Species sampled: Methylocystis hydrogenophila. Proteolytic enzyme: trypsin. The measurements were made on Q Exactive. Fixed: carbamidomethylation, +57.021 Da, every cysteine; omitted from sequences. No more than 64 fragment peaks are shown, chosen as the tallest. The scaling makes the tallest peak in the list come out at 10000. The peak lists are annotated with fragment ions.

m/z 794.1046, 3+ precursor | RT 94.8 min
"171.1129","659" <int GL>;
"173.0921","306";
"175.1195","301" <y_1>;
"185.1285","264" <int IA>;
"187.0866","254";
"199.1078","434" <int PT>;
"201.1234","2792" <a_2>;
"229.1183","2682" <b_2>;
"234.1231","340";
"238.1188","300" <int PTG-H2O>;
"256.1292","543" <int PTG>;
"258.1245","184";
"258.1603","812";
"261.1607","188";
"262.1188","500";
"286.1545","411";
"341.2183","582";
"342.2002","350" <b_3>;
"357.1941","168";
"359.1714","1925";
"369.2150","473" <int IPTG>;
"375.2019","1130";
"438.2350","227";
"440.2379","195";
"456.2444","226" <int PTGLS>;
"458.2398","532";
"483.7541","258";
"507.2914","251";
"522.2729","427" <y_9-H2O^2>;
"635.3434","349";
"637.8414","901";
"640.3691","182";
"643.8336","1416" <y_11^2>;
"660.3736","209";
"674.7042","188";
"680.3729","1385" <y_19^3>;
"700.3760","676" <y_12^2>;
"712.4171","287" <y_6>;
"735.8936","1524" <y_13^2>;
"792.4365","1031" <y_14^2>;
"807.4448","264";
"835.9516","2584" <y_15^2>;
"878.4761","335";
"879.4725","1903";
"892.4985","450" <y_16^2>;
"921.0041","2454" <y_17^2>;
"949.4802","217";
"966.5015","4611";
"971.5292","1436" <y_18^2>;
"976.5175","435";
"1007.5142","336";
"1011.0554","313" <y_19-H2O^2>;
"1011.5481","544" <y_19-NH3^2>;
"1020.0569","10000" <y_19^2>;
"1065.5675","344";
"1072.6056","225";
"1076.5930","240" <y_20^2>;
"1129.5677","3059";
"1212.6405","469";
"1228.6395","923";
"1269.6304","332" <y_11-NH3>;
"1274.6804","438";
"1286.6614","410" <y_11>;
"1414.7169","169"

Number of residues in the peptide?
Number of residues: 22.

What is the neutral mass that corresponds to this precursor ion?
Neutral mass = 3 × (m/z − 1.00728) = 2379.292 Da.

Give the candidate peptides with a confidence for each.
- DLIPTGLSIALPQGYEGQVRPR - high